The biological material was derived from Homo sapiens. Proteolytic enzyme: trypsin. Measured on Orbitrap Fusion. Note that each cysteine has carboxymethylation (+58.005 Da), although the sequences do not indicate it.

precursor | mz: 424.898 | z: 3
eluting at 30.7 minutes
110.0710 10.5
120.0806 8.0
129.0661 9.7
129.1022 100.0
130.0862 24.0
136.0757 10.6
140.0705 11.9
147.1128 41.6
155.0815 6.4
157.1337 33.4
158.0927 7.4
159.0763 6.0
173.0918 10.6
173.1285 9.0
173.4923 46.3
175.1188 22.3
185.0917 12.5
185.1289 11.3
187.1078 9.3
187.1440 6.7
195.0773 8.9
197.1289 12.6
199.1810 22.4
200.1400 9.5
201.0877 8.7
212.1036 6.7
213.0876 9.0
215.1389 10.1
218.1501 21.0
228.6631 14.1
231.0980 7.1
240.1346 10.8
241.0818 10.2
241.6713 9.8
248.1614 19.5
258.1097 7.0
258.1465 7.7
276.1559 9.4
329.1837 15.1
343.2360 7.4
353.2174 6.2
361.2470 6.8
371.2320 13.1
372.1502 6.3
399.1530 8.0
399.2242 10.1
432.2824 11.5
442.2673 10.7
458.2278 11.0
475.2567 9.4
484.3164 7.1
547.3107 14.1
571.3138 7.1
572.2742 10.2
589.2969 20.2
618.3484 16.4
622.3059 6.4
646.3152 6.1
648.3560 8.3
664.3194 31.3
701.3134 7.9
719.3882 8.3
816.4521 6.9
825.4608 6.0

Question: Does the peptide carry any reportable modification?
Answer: No modification to report.

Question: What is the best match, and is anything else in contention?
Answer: {"LKEIAENQEAK": 0.99}

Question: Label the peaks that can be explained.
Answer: 147.1128 y(1) | 218.1501 y(2) | 475.2567 y(4) | 589.2969 y(5) | 371.2320 b(3) | 484.3164 b(4) | 129.1022 y(1)-H2O | 130.0862 y(1)-NH3 | 200.1400 y(2)-H2O | 329.1837 y(3)-H2O | 458.2278 y(4)-NH3 | 572.2742 y(5)-NH3 | 701.3134 y(6)-NH3 | 353.2174 b(3)-H2O | 343.2360 a(3) | 442.2673 internal-KEIA

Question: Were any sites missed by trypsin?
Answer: 1 altogether: after K2.

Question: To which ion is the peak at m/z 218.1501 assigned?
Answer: That's y(2) at m/z 218.1501, in other words the last 2 residues (AK), charge 1+.